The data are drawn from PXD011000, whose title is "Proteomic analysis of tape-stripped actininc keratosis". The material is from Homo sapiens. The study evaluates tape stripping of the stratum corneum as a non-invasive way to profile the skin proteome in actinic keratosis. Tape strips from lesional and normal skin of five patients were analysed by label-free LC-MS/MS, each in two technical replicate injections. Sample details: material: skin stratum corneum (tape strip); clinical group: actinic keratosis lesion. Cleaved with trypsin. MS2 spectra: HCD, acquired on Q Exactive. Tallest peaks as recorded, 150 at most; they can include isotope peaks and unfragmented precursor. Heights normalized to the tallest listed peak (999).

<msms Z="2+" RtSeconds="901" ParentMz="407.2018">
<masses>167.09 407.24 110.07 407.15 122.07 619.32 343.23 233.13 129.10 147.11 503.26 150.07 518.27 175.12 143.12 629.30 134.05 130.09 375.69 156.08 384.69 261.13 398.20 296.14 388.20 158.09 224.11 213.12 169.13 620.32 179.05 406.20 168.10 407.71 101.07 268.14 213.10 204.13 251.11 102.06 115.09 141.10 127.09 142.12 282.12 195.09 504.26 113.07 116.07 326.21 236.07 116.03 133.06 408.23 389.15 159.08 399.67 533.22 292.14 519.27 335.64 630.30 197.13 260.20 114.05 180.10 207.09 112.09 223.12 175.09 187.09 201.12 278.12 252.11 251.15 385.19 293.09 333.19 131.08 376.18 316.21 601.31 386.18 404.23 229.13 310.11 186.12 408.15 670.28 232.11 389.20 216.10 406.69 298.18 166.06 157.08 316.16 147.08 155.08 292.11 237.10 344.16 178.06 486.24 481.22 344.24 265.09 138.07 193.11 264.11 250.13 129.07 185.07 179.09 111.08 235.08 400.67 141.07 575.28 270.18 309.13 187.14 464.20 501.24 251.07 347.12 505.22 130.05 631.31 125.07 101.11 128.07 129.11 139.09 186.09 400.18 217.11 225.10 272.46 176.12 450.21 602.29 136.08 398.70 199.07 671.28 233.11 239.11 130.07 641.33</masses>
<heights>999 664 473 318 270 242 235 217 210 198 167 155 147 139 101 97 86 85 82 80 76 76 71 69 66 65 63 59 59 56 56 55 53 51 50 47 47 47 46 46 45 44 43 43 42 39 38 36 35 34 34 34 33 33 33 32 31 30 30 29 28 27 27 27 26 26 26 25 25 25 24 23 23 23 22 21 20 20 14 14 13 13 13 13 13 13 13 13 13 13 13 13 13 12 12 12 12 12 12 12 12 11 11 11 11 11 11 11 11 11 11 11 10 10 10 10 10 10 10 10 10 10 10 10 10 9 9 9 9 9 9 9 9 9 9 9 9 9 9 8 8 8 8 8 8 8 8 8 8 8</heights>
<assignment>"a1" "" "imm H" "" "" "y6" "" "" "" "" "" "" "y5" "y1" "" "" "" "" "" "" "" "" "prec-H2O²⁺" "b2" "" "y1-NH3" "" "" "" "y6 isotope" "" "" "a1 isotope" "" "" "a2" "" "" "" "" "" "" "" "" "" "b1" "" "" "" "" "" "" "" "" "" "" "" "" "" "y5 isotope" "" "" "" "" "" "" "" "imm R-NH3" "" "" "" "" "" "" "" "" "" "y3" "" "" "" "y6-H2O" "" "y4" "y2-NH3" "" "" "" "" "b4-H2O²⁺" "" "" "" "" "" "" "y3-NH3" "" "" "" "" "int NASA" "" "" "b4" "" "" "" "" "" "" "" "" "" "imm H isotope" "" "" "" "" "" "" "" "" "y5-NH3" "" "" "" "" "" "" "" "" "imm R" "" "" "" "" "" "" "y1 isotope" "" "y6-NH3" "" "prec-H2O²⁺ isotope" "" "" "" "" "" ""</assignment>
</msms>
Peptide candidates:
  [Carbamidomethyl]-HTNASAR (confidence 45%)
  H[Carbamidomethyl]TNASAR (confidence 45%)
Source protein: Actin-related protein 2/3 complex subunit 2 (ARPC2, O15144) | Measured neutral mass: 812.389 Da